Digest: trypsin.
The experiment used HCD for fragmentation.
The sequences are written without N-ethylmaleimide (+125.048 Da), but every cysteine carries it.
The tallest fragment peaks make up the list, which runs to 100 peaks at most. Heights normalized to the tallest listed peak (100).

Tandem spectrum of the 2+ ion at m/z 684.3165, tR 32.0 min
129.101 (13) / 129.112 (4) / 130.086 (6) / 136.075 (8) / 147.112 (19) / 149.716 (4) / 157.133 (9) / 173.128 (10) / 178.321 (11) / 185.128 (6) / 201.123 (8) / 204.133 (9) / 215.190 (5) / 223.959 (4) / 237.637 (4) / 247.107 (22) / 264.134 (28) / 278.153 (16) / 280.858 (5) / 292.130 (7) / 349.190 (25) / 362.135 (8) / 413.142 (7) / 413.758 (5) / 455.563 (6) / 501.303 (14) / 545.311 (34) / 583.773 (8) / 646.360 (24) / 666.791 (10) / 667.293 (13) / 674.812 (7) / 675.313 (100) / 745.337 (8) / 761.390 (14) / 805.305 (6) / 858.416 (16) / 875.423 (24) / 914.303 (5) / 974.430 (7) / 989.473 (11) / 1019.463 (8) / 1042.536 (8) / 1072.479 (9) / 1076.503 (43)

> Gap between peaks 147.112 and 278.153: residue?
The separation is 131.041, consistent with methionine (M) at residue mass 131.040.

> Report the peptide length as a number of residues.
Residue count: 12.

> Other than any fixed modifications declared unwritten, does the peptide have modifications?
The answer is no.

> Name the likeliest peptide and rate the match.
1) QYSNNDTPVAMK [0.99]

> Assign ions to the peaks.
{"y1-H2O": 129.101, "y1-NH3": 130.086, "imm. Y": 136.075, "y1": 147.112, "a2": 264.134, "y2": 278.153, "b2": 292.130, "y3": 349.190, "b3-NH3": 362.135, "y5": 545.311, "y6": 646.360, "prec-H2O 2+": 675.313, "y7": 761.390, "b7-H2O": 805.305, "y8": 875.423, "y9": 989.473, "b10-H2O": 1072.479, "y10": 1076.503}